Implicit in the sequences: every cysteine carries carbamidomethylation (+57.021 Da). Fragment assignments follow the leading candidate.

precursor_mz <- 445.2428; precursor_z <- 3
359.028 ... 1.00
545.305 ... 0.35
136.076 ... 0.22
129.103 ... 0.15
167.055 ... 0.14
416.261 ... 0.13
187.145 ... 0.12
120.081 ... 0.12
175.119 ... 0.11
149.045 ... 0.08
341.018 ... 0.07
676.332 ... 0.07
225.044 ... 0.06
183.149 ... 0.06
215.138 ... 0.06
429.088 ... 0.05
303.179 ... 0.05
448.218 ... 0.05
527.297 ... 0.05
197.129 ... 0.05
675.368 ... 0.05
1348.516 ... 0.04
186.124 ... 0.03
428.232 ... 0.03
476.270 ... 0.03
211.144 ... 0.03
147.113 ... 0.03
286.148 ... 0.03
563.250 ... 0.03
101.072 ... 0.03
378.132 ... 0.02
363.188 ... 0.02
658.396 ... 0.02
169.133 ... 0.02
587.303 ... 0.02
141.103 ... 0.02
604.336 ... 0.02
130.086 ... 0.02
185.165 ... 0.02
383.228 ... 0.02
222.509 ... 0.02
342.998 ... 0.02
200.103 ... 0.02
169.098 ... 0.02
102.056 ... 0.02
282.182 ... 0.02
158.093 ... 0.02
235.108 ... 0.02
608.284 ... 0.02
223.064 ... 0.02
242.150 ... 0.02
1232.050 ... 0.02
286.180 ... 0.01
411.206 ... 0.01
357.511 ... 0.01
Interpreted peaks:
- y1, 175.119
- y2, 303.179
- y3, 416.261
- y4, 545.305
- y5, 658.396
- b2, 186.124
- b4, 448.218
- b5, 563.250
- b6, 676.332
- y1-NH3, 158.093
- y2-NH3, 286.148
- y4-H2O, 527.297
- b2-NH3, 169.098
- internal-FDD, 378.132
- immonium Q, 101.072
- immonium E, 102.056
- immonium F, 120.081
Assignment: GKFDDLIELQR (prob. 0.99)
Mods: none; Elemental formula: C59H96N16O19; Theoretical neutral mass: 1332.7038 Da; Error: +2.1 ppm; Explained intensity: 30%; Backbone bonds with an ion: 8 of 10; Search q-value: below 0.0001; Protein's organism: Verticillium dahliae; Neutral mass: 1332.707 Da; Order taken from the database: G1-K2, F3-D4

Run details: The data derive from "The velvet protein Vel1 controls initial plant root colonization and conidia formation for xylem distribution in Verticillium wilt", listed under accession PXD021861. The origin of the sample is Verticillium dahliae JR2. Sample details: strain: JR2; material: mycelium; medium: potato dextrose medium; time: 72 h growth; extract: GFP-Trap affinity pull-down. The proteins had been digested by trypsin. Source instrument: Q Exactive HF. Fragment peaks have been charge-reduced to 1+ wherever their charge could be determined.